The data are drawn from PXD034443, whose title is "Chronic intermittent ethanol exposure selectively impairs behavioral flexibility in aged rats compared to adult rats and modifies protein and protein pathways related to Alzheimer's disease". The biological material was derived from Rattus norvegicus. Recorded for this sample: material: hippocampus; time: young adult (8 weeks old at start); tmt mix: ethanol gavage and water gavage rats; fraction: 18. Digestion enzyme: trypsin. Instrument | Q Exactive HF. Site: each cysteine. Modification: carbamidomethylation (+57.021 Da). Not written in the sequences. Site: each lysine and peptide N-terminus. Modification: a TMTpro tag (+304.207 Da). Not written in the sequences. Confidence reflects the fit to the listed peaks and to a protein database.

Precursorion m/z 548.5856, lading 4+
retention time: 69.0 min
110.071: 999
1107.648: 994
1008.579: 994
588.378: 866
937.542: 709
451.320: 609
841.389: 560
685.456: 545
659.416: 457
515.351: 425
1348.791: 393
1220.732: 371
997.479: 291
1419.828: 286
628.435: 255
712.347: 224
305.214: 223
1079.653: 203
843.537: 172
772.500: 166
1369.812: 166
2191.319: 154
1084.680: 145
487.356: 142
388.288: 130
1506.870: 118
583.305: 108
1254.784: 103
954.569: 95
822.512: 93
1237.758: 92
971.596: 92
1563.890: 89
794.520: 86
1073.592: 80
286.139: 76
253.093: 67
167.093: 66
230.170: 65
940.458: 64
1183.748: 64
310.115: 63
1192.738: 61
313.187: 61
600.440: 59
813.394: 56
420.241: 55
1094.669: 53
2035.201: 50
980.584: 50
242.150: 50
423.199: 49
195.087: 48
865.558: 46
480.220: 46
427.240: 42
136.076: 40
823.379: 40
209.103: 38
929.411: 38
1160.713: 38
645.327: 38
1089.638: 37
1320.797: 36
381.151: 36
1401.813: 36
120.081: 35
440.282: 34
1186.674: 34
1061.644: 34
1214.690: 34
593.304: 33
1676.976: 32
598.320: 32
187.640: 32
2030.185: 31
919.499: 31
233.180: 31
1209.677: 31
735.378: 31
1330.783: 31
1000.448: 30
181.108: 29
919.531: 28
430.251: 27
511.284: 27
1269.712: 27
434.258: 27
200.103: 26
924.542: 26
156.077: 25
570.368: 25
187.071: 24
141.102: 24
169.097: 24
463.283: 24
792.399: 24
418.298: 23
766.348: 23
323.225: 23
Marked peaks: 110.071 (imm. H) | 167.093 (internal GH-CO) | 181.108 (internal AH-CO) | 187.071 (internal DA) | 195.087 (internal GH) | 200.103 (internal QA) | 209.103 (internal AH) | 242.150 (internal IQ) | 253.093 (internal HD) | 286.139 (internal DAV) | 305.214 (intact tag) | 310.115 (internal GHD) | 313.187 (internal IQA) | 381.151 (internal GHDA) | 423.199 (internal LGHD) | 451.320 (y1) | 487.356 (a2) | 515.351 (b2) | 570.368 (y2-H2O) | 588.378 (y2) | 600.440 (a3) | 628.435 (b3) | 659.416 (y3) | 685.456 (b4) | 772.500 (y4) | 794.520 (a5) | 822.512 (b5) | 843.537 (y5) | 919.531 (b6-H2O) | 937.542 (b6) | 954.569 (y6-NH3) | 971.596 (y6) | 980.584 (a7) | 1008.579 (b7) | 1079.653 (a8) | 1084.680 (y7) | 1089.638 (b8-H2O) | 1107.648 (b8) | 1183.748 (y8) | 1192.738 (a9) | 1220.732 (b9) | 1237.758 (y9-NH3) | 1254.784 (y9) | 1320.797 (a10) | 1330.783 (b10-H2O) | 1348.791 (b10) | 1369.812 (y10) | 1401.813 (b11-H2O) | 1419.828 (b11) | 1506.870 (y11) | 1563.890 (y12) | 1676.976 (y13) | 2191.319 (precursor)
Proposed peptides:
#1 PLLGHDAVIQALAHK | 0.98
Modified residues: only the fixed ones
Mass error: -0.0 ppm
Bond coverage: 13 of 14
Protein: Calmodulin-regulated spectrin-associated protein 2 (Camsap2, D4AEC2)
Protein positions: 96-110
Species: Rattus norvegicus
Order taken from the database: P1-L2